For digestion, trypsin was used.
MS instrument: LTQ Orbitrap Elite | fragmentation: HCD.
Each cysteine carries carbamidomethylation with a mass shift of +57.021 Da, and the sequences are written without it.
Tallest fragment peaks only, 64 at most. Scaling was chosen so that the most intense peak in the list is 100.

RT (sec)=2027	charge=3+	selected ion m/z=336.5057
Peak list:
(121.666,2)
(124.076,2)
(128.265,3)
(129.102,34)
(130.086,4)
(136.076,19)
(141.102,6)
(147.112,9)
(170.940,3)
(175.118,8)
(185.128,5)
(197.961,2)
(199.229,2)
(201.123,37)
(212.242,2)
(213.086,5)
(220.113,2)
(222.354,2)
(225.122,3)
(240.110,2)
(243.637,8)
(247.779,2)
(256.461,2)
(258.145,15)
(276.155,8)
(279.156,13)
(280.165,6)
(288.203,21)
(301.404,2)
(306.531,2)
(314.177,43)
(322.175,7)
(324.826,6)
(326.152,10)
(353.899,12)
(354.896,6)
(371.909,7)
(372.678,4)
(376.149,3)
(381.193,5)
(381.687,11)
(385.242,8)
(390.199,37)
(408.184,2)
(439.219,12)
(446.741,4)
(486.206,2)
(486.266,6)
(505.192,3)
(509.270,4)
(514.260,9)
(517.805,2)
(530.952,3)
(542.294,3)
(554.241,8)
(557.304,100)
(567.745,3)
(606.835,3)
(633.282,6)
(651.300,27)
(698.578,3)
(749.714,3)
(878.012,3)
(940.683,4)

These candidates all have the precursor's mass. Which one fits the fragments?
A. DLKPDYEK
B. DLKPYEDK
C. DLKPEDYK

Answer: A
b and y ions matched to peaks: 9 for A, 6 for B and 6 for C.

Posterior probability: 0.99
Annotated peaks: 129.102 y1-H2O, 130.086 y1-NH3, 136.076 immonium Y, 147.112 y1, 201.123 a2, 220.113 y3^2, 258.145 y2-H2O, 276.155 y2, 326.152 y5^2, 376.149 internal-PDY, 381.193 y6-H2O^2, 381.687 y6-NH3^2, 390.199 y6^2, 439.219 y3, 446.741 y7^2, 505.192 internal-PDYE, 554.241 y4, 633.282 y5-H2O, 651.300 y5